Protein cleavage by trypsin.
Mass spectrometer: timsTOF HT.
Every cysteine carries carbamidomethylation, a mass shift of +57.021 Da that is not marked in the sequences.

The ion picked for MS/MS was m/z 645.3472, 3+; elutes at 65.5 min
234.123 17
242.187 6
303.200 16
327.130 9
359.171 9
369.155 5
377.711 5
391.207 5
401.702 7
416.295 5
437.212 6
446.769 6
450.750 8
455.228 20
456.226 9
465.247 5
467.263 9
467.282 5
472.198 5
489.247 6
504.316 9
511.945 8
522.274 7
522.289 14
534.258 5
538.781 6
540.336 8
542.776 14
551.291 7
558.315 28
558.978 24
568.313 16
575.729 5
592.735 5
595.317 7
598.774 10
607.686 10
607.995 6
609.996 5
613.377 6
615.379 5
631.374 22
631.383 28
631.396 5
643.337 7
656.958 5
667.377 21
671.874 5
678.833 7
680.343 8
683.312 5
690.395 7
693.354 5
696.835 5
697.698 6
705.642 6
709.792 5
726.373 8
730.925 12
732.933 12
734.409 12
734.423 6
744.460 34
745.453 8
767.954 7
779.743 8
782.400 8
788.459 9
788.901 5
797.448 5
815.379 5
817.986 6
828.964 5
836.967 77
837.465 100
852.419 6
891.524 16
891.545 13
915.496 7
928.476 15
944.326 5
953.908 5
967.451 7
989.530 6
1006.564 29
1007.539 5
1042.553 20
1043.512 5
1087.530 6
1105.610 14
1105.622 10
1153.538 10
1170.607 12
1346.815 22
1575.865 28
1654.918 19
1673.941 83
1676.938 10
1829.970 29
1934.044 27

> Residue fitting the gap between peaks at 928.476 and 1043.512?
The residue matching the gap of 115.036 is aspartate (D), residue mass 115.027.

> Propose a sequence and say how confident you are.
1) NFPDNKLVDFLQSIGVK, 99%

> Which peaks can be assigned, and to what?
303.200 y3; 631.374 y6; 744.460 y7; 891.524 y8; 1006.564 y9; 1105.622 y10; 1346.815 y12; 730.925 y13++; 1575.865 y14; 836.967 y15++; 558.315 y15+++; 359.171 b3; 928.476 b8; 1043.512 b9; 613.377 y6-H2O; 989.530 y9-NH3; 1654.918 y15-H2O; 456.226 b8-NH3++; 643.337 b11-H2O++; 234.123 a2; 1934.044 prec; 327.130 PDN internal; 667.377 PDNKLV internal; 837.465 y15++ 13C